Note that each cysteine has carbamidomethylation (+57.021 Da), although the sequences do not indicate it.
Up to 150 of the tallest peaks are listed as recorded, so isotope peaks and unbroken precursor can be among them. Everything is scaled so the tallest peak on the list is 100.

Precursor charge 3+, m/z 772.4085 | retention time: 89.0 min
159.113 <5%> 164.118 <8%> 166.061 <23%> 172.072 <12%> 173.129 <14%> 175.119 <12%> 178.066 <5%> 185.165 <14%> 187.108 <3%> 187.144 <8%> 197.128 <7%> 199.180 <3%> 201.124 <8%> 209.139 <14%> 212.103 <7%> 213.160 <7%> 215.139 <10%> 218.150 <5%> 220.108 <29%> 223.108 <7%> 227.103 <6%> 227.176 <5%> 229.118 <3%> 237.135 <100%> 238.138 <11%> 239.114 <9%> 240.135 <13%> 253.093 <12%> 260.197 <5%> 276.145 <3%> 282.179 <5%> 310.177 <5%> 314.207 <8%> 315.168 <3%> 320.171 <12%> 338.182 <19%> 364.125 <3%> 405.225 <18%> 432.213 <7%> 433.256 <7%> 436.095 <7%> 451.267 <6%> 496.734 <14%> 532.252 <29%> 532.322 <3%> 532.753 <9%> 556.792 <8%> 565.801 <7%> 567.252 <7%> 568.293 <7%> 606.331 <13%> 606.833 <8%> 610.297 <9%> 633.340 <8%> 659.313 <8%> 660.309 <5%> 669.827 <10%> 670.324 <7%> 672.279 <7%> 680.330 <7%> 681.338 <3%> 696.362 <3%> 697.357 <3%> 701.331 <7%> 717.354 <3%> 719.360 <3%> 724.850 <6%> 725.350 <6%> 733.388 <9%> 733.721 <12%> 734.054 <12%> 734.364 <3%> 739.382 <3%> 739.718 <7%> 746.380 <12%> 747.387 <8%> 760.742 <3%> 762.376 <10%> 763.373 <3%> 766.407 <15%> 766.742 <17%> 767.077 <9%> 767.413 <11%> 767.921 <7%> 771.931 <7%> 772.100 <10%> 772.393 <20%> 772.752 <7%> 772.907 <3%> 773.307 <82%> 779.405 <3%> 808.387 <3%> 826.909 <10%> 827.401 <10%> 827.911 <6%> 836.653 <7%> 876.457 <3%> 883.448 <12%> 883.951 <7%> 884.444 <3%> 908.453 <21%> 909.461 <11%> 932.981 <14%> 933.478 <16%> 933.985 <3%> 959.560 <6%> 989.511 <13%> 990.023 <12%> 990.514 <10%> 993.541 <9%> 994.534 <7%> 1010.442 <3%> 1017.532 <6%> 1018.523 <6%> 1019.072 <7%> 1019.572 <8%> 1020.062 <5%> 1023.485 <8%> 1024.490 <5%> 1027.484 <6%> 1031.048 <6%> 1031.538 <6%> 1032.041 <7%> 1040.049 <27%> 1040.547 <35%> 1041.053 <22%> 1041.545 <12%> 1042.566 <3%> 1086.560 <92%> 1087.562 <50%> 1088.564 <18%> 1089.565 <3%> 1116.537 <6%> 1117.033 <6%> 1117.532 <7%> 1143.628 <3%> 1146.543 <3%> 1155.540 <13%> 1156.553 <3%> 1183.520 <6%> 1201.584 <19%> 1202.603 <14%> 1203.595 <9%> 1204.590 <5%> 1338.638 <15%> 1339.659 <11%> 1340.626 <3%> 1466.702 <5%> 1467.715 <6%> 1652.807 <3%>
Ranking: {"VHTIVISVQHDPNIELDVMR": "firm, 99%"}
Mods: none | Formula: C101H167N29O31S | Error: -2.9 ppm | Explained intensity: 53% | Organism: Nematostella vectensis | Neutral mass: 2314.204 Da
Peak assignments:
159.113,SV-CO internal
173.129,IS-CO internal
175.119,y1
185.165,IV-CO internal
187.108,SV internal
187.144,TI-CO internal
197.128,TI-H2O internal
201.124,IS internal
209.139,a2
212.103,PN internal
213.160,IV internal
215.139,TI internal
229.118,LD internal
237.135,b2
238.138,b2 isotope
239.114,HT internal
253.093,HD internal
314.207,TIV internal
315.168,SVQ internal
320.171,b3-H2O
338.182,b3
405.225,y3
433.256,b4-H2O
451.267,b4
532.322,b5-H2O
606.331,b11-H2O++
606.833,b11-H2O++ isotope
633.340,y5
669.827,y11++
670.324,y11++ isotope
724.850,y12-H2O++
725.350,y12-NH3++
739.382,y19+++
739.718,y19+++ isotope
762.376,y6
763.373,y6 isotope
766.407,precursor-H2O+++
766.742,precursor-H2O+++ isotope
767.077,precursor-H2O+++ 2nd isotope
767.413,precursor-H2O+++ 3rd isotope
826.909,y14++
883.448,y15++
883.951,y15++ isotope
932.981,y16++
933.478,y16++ isotope
933.985,y16++ 2nd isotope
959.560,b9-H2O
989.511,y8
990.514,y8 isotope
1031.048,y18-H2O++
1040.049,y18++
1040.547,y18++ isotope
1041.053,y18++ 2nd isotope
1086.560,y9
1087.562,y9 isotope
1088.564,y9 2nd isotope
1089.565,y9 3rd isotope
1201.584,y10
1338.638,y11
1466.702,y12
1467.715,y12 isotope
1652.807,y14

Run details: The sample analysed here came from Nematostella vectensis. Digest: trypsin. Fragmentation by HCD; spectra measured on Q Exactive.